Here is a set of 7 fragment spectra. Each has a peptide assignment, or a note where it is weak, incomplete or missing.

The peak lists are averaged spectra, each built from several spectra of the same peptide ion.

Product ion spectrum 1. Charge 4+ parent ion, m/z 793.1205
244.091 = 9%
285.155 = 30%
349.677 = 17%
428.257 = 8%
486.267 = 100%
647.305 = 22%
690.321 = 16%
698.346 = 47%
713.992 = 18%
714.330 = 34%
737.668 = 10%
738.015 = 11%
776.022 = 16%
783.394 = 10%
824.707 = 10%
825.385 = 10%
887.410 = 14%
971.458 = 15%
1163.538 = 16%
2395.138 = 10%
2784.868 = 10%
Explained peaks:
486.267  y(4)
698.346  y(6)
349.677  y(6) 2+
244.091  b(2)
971.458  b(8)
783.394  b(13) 2+
647.305  b(16) 3+
690.321  b(17) 3+
713.992  b(18) 3+
737.668  b(19) 3+
824.707  b(21) 3+
2395.138  y(21)-H2O
714.330  b(18) 3+ iso1
738.015  b(19) 3+ iso1
Hits:
  N[+0.9840]QLRDEVDRTVTHMQDEAANFPDPVDR	90%
Calculated monoisotopic mass: 3168.4531 Da
Source protein: RNA polymerase-binding transcription factor DksA (dksA, P0ABS1)

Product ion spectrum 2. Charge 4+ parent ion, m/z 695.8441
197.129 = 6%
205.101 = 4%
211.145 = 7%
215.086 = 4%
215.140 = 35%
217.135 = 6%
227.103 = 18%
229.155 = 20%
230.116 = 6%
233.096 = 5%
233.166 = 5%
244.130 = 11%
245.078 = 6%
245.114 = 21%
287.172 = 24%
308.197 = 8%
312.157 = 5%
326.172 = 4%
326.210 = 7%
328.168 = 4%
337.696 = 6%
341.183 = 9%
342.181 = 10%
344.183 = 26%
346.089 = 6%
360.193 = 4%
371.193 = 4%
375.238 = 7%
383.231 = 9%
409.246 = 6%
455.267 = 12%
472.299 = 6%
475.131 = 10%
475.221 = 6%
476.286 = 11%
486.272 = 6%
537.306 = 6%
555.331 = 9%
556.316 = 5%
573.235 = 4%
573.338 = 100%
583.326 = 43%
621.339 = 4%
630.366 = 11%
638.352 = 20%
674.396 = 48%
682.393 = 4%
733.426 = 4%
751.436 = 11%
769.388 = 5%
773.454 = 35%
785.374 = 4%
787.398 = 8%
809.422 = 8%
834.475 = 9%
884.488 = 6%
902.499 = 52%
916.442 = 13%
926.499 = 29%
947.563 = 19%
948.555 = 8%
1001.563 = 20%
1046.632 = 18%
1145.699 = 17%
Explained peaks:
375.238  y(3)
476.286  y(4)
573.338  y(5)
287.172  y(5) 2+
337.696  y(6) 2+
773.454  y(7)
902.499  y(8)
1001.563  y(9)
555.331  y(5)-H2O
556.316  y(5)-NH3
884.488  y(8)-H2O
326.172  TLE-H2O internal
344.183  TLE internal
346.089  DDD internal
371.193  LEQ internal
475.131  DDDE internal
Hits:
  M[+15.9949]TLEQALEFIDDDELVEVTPTSIR	90%
Calculated monoisotopic mass: 2779.3474 Da
Source protein: Large ribosomal subunit assembly factor BipA (bipA, P0DTT0)

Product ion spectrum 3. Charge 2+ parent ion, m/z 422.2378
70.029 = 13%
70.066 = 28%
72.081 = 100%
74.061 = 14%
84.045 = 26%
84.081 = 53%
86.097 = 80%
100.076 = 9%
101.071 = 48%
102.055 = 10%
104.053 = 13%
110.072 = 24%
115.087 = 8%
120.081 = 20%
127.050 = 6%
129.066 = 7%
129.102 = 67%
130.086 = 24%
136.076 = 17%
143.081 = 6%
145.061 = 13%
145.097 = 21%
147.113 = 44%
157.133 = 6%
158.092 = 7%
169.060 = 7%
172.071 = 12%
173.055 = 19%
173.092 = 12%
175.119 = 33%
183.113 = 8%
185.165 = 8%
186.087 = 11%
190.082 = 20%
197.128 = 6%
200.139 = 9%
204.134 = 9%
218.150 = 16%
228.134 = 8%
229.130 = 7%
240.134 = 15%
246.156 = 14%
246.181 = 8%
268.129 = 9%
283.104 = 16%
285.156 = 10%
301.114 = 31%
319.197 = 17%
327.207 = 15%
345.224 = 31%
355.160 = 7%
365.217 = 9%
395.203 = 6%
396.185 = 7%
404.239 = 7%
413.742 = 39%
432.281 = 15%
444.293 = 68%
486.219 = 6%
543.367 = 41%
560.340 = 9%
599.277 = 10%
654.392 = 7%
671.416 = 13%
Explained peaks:
175.119  y(1)
246.156  y(2)
345.224  y(3)
444.293  y(4)
671.416  y(6)
173.055  b(2)
301.114  b(3)
158.092  y(1)-NH3
229.130  y(2)-NH3
654.392  y(6)-NH3
283.104  b(3)-H2O
145.061  a(2)
285.156  GQV internal
327.207  QVV internal
72.081  Imm-V
84.045  Imm-Q-NH3
101.071  Imm-Q
Hits:
  N[+0.9840]GQVVVAR	99%
Calculated monoisotopic mass: 842.4610 Da
Source protein: LexA repressor (lexA, P0A7C2)

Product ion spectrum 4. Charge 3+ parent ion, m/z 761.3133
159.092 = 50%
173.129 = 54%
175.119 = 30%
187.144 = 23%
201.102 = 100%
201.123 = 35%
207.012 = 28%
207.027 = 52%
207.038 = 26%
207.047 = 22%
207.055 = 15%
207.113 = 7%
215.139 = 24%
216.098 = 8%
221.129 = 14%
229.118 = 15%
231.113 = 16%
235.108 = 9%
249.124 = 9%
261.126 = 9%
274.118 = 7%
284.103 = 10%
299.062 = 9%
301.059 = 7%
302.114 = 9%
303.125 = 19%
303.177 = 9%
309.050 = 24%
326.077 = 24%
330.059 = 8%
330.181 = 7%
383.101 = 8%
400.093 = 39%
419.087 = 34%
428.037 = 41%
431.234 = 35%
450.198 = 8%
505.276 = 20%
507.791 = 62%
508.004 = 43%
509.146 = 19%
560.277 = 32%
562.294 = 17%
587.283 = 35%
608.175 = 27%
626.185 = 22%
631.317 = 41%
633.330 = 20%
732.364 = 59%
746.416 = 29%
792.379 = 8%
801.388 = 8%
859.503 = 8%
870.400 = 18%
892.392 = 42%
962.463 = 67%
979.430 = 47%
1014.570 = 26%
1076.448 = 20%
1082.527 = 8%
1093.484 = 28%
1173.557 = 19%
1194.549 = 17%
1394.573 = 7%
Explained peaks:
175.119  y(1)
303.177  y(2)
431.234  y(3)
560.277  y(4)
631.317  y(5)
732.364  y(6)
892.392  y(7)
979.430  y(8)
1394.573  y(11)
1076.448  y(9)-NH3
159.092  Imm-W
Hits:
  MS[+79.9663]FN[+0.9840]TIIDWNSC[+57.0215]TAEQQR	50%
  MSFN[+0.9840]T[+79.9663]IIDWNSC[+57.0215]TAEQQR	45%
Source protein: Histidinol dehydrogenase (hisD, P06988)

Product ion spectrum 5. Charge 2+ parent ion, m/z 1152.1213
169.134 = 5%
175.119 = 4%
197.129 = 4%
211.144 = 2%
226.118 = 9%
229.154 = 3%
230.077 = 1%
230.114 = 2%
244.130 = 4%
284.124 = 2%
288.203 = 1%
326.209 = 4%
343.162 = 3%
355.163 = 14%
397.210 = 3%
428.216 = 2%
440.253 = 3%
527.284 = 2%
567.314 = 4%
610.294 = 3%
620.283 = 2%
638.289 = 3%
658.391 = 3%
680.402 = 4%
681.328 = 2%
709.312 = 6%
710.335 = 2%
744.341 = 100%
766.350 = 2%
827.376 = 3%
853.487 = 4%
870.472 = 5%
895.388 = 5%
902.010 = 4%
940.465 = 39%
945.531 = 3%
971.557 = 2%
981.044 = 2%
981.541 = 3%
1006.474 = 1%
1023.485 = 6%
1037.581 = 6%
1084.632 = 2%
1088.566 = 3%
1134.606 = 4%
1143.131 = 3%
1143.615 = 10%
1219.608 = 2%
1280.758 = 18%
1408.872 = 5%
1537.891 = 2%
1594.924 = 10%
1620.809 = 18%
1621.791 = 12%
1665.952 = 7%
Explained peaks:
175.119  y(1)
288.203  y(2)
658.391  y(5)
971.557  y(8)
1084.632  y(9)
1280.758  y(11)
1408.872  y(12)
1537.891  y(13)
1594.924  y(14)
1665.952  y(15)
902.010  y(16) 2+
945.531  y(17) 2+
981.044  y(18) 2+
1037.581  y(19) 2+
230.077  b(2)
343.162  b(3)
638.289  b(6)
766.350  b(8)
895.388  b(9)
1023.485  b(10)
1219.608  b(12)
620.283  b(6)-H2O
1006.474  b(10)-NH3
610.294  a(6)
1143.131  p-H2O 2+
1143.615  p-NH3 2+
981.541  y(18) 2+ iso1
Hits:
  NDIASHAGEKPVLAIEQEILR	99%
Calculated monoisotopic mass: 2302.2281 Da

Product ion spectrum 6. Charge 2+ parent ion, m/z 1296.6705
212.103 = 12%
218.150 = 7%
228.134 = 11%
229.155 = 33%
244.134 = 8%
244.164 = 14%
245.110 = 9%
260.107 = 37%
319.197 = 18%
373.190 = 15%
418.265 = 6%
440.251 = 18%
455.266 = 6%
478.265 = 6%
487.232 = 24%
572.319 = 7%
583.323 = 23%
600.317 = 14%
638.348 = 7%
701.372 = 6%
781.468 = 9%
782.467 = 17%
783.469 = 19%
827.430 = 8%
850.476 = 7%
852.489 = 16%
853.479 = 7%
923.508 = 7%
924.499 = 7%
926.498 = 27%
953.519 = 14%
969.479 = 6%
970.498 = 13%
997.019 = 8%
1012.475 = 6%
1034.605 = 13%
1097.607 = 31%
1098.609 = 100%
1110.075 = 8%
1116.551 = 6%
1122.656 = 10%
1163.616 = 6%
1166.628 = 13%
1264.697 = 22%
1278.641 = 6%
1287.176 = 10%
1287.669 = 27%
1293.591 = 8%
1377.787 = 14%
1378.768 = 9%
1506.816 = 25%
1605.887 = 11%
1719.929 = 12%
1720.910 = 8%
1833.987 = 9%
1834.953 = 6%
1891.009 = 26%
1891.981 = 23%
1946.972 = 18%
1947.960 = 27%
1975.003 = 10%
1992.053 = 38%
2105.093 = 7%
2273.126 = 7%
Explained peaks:
218.150  y(2)
319.197  y(3)
418.265  y(4)
850.476  y(7)
1034.605  y(9)
1264.697  y(11)
1377.787  y(12)
1506.816  y(13)
1605.887  y(14)
1719.929  y(15)
1834.953  y(16)
1891.981  y(17)
997.019  y(18) 2+
260.107  b(2)
373.190  b(3)
487.232  b(4)
600.317  b(5)
701.372  b(6)
1975.003  y(18)-H2O
572.319  a(5)
1287.669  p-H2O 2+
1378.768  y(12) iso1
1720.910  y(15) iso1
Hits:
  MQLNITGN[+0.9840]NVEITEALREFVTAK	50%
  MQLNITGNN[+0.9840]VEITEALREFVTAK	45%
Source protein: Ribosome hibernation promoting factor (hpf, P0AFX0)

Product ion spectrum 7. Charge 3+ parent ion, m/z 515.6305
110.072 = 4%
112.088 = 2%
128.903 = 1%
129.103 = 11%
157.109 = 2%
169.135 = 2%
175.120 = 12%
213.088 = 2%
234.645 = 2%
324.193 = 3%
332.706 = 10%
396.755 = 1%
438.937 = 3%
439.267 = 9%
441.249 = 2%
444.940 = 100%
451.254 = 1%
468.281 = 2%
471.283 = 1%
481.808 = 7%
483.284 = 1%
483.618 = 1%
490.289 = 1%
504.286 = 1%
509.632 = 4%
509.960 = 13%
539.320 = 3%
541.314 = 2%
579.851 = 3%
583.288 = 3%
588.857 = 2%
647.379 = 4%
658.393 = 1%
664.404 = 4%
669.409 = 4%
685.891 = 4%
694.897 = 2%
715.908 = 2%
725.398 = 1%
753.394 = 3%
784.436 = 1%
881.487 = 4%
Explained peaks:
175.120  y(1)
468.281  y(3)
234.645  y(3) 2+
664.404  y(5)
332.706  y(5) 2+
396.755  y(6) 2+
481.808  y(8) 2+
444.940  y(11) 3+
483.284  y(12) 3+
213.088  b(2)
583.288  b(5)
753.394  b(7)
881.487  b(8)
441.249  b(8) 2+
685.891  b(12) 2+
157.109  y(1)-H2O
451.254  y(3)-NH3
647.379  y(5)-NH3
324.193  y(5)-NH3 2+
658.393  y(11)-NH3 2+
715.908  y(12)-NH3 2+
725.398  a(7)
509.632  p-H2O 3+
509.960  p-NH3 3+
490.289  PVHR internal
110.072  Imm-H
112.088  Imm-R-NH3
483.618  y(12) 3+ iso1
Hits:
  PDVRDGLKPVHRR	99%
Calculated monoisotopic mass: 1543.8695 Da
Source protein: DNA gyrase subunit A (gyrA, P0AES4)

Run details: The sample is from Escherichia coli. These are HCD spectra.